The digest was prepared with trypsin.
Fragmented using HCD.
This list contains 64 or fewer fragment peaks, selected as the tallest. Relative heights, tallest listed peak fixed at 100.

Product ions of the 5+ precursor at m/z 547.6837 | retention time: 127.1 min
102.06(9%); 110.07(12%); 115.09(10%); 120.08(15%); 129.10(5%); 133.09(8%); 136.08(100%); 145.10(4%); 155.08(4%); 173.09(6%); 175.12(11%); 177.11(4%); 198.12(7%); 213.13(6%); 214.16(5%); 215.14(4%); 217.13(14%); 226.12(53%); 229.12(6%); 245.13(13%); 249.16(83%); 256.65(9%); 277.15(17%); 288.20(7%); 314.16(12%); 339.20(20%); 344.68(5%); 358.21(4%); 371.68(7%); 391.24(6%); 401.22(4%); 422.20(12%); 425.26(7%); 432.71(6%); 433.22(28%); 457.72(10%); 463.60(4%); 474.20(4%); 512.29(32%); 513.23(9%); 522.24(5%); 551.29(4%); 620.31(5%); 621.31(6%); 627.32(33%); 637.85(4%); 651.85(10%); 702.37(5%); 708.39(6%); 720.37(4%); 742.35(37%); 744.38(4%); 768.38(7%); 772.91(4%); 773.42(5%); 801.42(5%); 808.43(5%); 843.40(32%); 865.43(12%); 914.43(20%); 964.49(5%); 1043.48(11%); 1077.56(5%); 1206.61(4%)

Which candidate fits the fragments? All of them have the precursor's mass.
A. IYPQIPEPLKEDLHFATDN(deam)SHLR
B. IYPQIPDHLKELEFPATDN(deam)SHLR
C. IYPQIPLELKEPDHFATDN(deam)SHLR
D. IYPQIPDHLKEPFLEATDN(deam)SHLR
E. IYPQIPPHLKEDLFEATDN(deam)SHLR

IYPQIPDHLKEPFLEATDN(deam)SHLR, listed as D. Totals of matched b and y ions: 15 for A, 17 for B, 15 for C, 19 for D and 17 for E.

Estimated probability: 99%
Assignments:
136.08  immonium Y
249.16  a2
226.12  int PQ
742.35  y6
627.32  y5
843.40  y7
512.29  y4
914.43  y8
339.20  int PQI
277.15  b2
120.08  immonium F
217.13  int PF-CO
245.13  int PF
422.20  y7(2+)
314.16  y5(2+)
110.07  immonium H
1043.48  y9
175.12  y1
457.72  y8(2+)
256.65  y4(2+)
513.23  y9-H2O(2+)
102.06  immonium E
425.26  y3
371.68  y6(2+)
288.20  y2
198.12  int PQ-CO
173.09  int AT
213.13  y3(2+)
964.49  b8
1077.56  b9
522.24  y9(2+)
145.10  int AT-CO
551.29  int PQIPD
358.21  int PFL
720.37  int PDHLKE
155.08  int AT-H2O